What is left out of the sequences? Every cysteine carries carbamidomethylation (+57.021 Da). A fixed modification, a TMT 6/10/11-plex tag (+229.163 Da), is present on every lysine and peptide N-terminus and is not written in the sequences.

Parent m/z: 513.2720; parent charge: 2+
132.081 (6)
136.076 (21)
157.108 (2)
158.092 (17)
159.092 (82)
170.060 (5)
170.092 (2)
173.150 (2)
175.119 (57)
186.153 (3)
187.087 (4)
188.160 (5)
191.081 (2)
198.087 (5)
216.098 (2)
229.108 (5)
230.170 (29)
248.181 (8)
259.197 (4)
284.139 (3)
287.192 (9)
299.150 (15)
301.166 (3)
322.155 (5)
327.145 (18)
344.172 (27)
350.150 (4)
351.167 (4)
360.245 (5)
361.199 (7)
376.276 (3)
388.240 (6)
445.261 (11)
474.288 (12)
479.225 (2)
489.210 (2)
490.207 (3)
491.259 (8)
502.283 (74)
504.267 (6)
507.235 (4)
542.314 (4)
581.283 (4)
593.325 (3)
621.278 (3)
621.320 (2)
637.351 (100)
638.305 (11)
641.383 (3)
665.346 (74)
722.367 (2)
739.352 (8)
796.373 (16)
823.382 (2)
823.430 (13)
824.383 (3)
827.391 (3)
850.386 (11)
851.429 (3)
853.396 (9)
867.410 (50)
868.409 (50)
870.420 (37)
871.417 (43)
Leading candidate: GTGGYWR - almost certain, 99%
Modifications: only the fixed ones
Error: +0.1 ppm
Matched intensity: 64%
Cleavages seen: 6 of 6
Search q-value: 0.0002
Measured neutral mass: 1024.529 Da
Order taken from the database: none
Peak labels: 637.351 a5, 159.092 immonium W, 502.283 b4, 665.346 b5, 175.119 y1, 230.170 tag ion, 344.172 y2-NH3, 136.076 immonium Y, 158.092 y1-NH3, 823.430 a6, 474.288 a4, 445.261 b3, 638.305 y5, 287.192 b1, 739.352 y6, 361.199 y2, 388.240 b2, 504.267 parent-H2O^2, 360.245 a2, 322.155 internal YW-CO, 198.087 internal TGG-H2O, 350.150 internal YW, 507.235 y3-NH3, 259.197 a1, 581.283 y4, 851.429 b6, 621.278 y5-NH3, 216.098 internal TGG, 157.108 y1-H2O

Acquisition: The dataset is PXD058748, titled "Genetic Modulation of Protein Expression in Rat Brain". Sample species: Rattus norvegicus. Recorded for this sample: material: whole brain. The peptides result from digestion with trypsin. The instrument in this experiment was Orbitrap Fusion; ions were fragmented by HCD.